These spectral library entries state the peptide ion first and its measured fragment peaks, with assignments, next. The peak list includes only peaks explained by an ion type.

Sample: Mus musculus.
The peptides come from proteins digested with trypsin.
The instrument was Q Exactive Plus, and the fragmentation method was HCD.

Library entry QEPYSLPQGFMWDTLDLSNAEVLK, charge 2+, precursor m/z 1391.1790
226.119 4 int PQ
233.128 12 int PY-28
240.100 5 b(2)-18
241.083 5 b(2)-17
258.108 14 b(2)
260.198 11 y(2)
261.124 12 int PY
330.145 31 int PYS-18
338.136 8 b(3)-17
348.156 18 int PYS
430.209 5 int PQGF
461.239 8 int PYSL
587.245 7 b(5)-18
605.261 4 b(5)
700.331 14 b(6)-18
701.325 6 b(6)-17
718.342 20 b(6)
760.419 8 y(7)
873.507 10 y(8)
988.536 13 y(9)
1032.510 22 y(18)^2
1202.668 13 y(11)
1317.691 8 y(12)
1503.757 11 y(13)
1634.817 12 y(14)
1838.908 15 y(16)
2064.017 100 y(18)
2264.150 9 y(20)
Match confidence: 0.99

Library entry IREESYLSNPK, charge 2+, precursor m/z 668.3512
101.108 4 immonium K
129.103 24 y(1)-18
130.087 4 y(1)-17
136.076 4 immonium Y
147.113 16 y(1)
183.113 2 int LS-18
201.123 2 int LS
226.156 20 y(2)-18
244.166 100 y(2)
253.167 5 b(2)-17
270.194 2 b(2)
341.184 7 y(3)-17
358.210 6 y(3)
428.216 4 y(4)-17
445.239 7 y(4)
528.279 4 b(4)
659.838 13 parent-17^2
750.375 3 a(6)
778.374 10 b(6)
808.424 4 y(7)
863.460 3 a(7)
891.458 13 b(7)
950.490 2 a(8)
960.476 4 b(8)-18
978.492 13 b(8)
1064.540 11 a(9)
1066.509 5 y(9)
1075.513 3 b(9)-17
1092.535 51 b(9)
Match confidence: 0.99

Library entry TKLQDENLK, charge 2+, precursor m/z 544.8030
84.045 18 immonium E-18
84.082 35 immonium K-17
86.097 42 immonium L/I
101.072 5 immonium Q
102.056 17 immonium E
129.103 100 y(1)-18
130.086 14 y(1)-17
147.113 31 y(1)
212.139 7 b(2)-18
230.151 23 b(2)
494.280 8 y(8)^2
618.306 9 y(5)
746.369 10 y(6)
859.460 30 y(7)
942.496 5 b(8)
Match confidence: 0.99